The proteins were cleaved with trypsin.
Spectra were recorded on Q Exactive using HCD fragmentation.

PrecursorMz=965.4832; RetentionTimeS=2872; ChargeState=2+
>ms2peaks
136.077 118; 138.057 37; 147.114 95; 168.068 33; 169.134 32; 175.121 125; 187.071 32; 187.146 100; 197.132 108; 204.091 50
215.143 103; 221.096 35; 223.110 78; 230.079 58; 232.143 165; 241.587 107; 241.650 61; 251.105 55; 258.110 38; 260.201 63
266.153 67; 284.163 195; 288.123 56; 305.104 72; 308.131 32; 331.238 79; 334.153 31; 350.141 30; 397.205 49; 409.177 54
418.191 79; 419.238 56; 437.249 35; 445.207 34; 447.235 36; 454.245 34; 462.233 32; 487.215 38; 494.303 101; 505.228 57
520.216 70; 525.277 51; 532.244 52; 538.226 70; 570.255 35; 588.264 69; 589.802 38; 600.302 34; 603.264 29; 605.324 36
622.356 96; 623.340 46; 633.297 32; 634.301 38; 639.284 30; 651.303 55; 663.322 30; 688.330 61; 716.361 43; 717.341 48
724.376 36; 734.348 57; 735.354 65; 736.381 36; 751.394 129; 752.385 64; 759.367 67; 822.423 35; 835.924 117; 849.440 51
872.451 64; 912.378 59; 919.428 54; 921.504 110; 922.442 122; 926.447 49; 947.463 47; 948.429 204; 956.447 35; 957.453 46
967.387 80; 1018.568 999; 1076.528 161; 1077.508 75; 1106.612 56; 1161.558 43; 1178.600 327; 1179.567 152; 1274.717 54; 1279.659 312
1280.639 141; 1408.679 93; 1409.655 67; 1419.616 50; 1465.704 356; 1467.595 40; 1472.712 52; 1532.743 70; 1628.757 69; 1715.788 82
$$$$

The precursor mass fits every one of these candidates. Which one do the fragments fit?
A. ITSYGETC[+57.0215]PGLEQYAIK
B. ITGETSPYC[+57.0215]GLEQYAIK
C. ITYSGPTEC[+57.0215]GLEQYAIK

Candidate A. Matches among the b and y ions: 18 for A, 9 for B and 11 for C.

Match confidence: 0.99
Fragment annotation:
1018.568,y9+
1465.704,y13+
1178.600,y10+
1279.659,y11+
284.163,b3-H2O+
1179.567,b11+
751.394,y6+
136.077,immonium Y
921.504,y8+
197.132,b2-H2O+
215.143,b2+
494.303,y4+
187.146,a2+
622.356,y5+
147.114,y1+
1408.679,y12+
1715.788,y15+
331.238,y3+
223.110,internal-SY-CO
1628.757,y14+
260.201,y2+
912.378,b8+
734.348,b7-H2O+
288.123,internal-GET
651.303,b6+
251.105,internal-SY
409.177,internal-TSYG
1419.616,b13-NH3+
1161.558,y10-NH3+
258.110,internal-EQ
589.802,y10++
447.235,b4-H2O+
605.324,y5-NH3+
956.447,p-H2O++
187.071,internal-GE
633.297,b6-H2O+